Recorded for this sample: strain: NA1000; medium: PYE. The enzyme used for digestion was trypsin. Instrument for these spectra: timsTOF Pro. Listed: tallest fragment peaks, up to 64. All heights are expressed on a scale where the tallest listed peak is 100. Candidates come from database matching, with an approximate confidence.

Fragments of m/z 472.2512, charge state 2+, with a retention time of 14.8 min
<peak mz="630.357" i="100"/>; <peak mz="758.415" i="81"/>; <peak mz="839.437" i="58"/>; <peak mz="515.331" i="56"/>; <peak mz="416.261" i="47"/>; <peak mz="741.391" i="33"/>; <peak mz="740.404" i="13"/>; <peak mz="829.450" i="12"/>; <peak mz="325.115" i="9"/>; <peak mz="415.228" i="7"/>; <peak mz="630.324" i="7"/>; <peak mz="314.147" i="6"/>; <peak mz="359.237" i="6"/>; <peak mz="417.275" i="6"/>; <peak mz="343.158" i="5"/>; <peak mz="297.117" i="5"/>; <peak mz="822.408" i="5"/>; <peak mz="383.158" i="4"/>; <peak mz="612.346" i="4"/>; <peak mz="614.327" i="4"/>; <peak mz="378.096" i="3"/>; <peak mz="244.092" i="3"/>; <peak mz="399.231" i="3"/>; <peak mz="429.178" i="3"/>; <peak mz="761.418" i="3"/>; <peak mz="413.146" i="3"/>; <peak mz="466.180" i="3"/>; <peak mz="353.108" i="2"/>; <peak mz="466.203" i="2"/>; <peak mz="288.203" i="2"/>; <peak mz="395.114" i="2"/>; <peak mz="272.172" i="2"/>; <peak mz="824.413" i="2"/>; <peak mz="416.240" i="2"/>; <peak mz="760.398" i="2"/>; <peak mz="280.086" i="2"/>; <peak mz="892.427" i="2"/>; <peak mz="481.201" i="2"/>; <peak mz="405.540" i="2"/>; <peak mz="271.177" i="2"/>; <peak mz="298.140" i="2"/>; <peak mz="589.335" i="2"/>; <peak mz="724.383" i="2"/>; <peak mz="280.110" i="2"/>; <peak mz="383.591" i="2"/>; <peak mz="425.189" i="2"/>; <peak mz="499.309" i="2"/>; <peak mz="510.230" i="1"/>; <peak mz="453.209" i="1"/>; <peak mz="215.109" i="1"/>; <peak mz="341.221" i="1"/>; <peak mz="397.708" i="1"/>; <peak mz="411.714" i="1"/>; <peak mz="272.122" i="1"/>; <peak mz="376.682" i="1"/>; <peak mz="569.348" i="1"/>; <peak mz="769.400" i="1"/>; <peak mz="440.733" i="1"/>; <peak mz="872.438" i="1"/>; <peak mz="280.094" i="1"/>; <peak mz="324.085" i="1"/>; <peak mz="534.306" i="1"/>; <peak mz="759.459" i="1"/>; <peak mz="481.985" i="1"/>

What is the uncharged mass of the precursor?
Applying (m/z − 1.00728) × 2 yields 942.488 Da.

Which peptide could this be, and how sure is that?
NAQDVGAIR
Certainty: near certain, 99%
Runners-up: none close

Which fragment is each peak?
{"244.092": "QD internal", "271.177": "y2-17", "272.122": "DVG internal", "288.203": "y2", "297.117": "b3-17", "314.147": "b3", "341.221": "VGAI internal", "343.158": "QDV internal", "359.237": "y3", "399.231": "y4-17", "415.228": "y8(2+)", "416.261": "y4", "429.178": "b4", "510.230": "b5-18", "515.331": "y5", "612.346": "y6-18", "630.357": "y6", "740.404": "y7-18", "741.391": "y7-17", "758.415": "y7", "829.450": "y8"}

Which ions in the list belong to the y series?
y2, y3, y4, y5, y6, y7 and y8.

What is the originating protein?
Aminopeptidase (CCNA_02933, A0A0H3CBT6), residues 248 to 256.